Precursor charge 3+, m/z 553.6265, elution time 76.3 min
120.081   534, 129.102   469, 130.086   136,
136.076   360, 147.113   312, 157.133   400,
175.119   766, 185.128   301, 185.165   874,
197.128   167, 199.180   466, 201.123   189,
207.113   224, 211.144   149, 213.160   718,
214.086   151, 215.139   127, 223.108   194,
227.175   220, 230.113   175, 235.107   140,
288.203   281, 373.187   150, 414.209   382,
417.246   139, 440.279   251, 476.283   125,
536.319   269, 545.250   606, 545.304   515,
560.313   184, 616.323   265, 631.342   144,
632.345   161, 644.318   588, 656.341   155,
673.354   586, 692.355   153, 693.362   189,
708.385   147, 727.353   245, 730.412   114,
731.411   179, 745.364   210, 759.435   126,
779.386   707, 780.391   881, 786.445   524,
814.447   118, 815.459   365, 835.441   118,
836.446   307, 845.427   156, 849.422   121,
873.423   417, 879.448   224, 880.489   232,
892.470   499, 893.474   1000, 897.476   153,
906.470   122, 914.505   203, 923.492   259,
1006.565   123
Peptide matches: {"RQEMVTQLQQELR": "99%"}
PTMs: none; Formula: C68H119N23O23S; Theoretical neutral mass: 1657.8570 Da; Matched intensity: 29%; Bonds covered: 9 of 12; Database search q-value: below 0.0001; From protein: Tyrosine-protein kinase Fes/Fps (FES, P07332); Taxon: Homo sapiens; Residues whose order the peaks leave open: R1-E3, L8-Q9
Assignments: 175.12 -> y1; 288.20 -> y2; 417.25 -> y3; 545.30 -> y4; 786.45 -> y6; 914.51 -> y7; 414.21 -> b3; 545.25 -> b4; 644.32 -> b5; 745.36 -> b6; 373.19 -> b6 2+; 873.42 -> b7; 656.34 -> y5-NH3; 897.48 -> y7-NH3; 727.35 -> b6-H2O; 616.32 -> a5; 845.43 -> a7

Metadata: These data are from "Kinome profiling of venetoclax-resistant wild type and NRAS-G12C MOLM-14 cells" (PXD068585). Source organism: Homo sapiens. The study asks how acute myeloid leukemia cells become resistant to venetoclax and gilteritinib, with RAS pathway stimulation as the suspected cause. Kinome profiling by multiplexed kinase inhibitor bead enrichment compared MOLM-14 cells with wild type or G12C-mutant NRAS, either treatment-naive or venetoclax resistant. Recorded for this sample: strain: MOLM-14; material: cells; genotype: NRAS G12C; extract: multiplexed kinase inhibitor bead enrichment. The proteins had been digested by trypsin. Instrument: Q Exactive HF (fragmentation by HCD).